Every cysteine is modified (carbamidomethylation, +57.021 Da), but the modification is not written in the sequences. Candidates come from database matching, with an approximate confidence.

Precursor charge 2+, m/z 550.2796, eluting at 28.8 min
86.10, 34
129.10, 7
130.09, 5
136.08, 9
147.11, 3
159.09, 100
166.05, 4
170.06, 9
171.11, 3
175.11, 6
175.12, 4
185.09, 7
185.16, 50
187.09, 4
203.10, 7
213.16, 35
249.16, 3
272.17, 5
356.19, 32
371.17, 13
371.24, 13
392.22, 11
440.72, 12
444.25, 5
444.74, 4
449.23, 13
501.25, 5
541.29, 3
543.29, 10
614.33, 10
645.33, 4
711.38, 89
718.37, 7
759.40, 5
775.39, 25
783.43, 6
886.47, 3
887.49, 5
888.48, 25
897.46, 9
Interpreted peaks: 175.12 = y1 +R | 272.17 = y2 +P | 371.24 = y3 +V | 543.29 = y5 +GD | 614.33 = y6 +A | 711.38 = y7 +P | 356.19 = y7++ | 897.46 = y8 +W | 449.23 = y8++ | 203.10 = b2 +TT | 440.72 = y8-NH3++ | 185.09 = b2-H2O | 371.17 = b3-H2O | 175.11 = a2 | 159.09 = Imm-W
Rank 1: TTWPAGDVPR
Certainty: very high, 99%
Modified residues: none
Calculated mass: 1098.5458 Da
Precursor mass error: -1.1 ppm
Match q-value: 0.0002
Order not shown by the fragments: G6-D7

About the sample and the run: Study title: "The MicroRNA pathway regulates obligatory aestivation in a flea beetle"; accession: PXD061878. The sample was taken from Psylliodes chrysocephalus. Recorded for this sample: material: whole body, adult females (pool of 4). The sample was digested using trypsin. Acquisition details: instrument Q Exactive, fragmentation HCD.